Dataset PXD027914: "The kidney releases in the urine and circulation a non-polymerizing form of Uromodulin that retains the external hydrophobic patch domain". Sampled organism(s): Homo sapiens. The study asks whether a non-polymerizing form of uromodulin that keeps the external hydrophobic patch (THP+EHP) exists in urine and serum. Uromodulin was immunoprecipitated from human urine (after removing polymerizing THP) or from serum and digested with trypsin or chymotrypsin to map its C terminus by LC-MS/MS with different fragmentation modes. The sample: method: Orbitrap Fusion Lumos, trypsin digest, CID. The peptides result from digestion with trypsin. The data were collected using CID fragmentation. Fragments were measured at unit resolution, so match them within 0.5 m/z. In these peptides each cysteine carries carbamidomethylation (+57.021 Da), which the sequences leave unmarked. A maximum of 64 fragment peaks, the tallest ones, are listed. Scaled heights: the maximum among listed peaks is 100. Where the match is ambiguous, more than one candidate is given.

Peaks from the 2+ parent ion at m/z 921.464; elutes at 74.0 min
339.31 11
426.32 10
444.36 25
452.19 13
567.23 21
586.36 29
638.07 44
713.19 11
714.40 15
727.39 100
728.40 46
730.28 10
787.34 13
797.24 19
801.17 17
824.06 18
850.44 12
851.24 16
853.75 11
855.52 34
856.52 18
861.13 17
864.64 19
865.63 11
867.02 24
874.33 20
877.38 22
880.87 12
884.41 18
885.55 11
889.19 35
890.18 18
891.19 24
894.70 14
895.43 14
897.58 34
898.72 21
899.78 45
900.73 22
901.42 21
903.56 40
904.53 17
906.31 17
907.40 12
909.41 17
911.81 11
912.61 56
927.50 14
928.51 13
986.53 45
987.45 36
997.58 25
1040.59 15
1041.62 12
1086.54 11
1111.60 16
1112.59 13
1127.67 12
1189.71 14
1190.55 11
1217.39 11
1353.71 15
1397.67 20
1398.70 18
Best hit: [Carbamyl]-VTASSPVAVLSGHSCAQK
Posterior probability: 40%
Could also be: something else, probability 60%
Precursor neutral mass: 1840.913 Da
Annotation: 730.28 [y6], 787.34 [y7], 874.33 [y8], 987.45 [y9], 1086.54 [y10], 1353.71 [y13], 850.44 [y17++], 586.36 [b6], 855.52 [b9], 912.61 [precursor-H2O++], 856.52 [b9 M+1]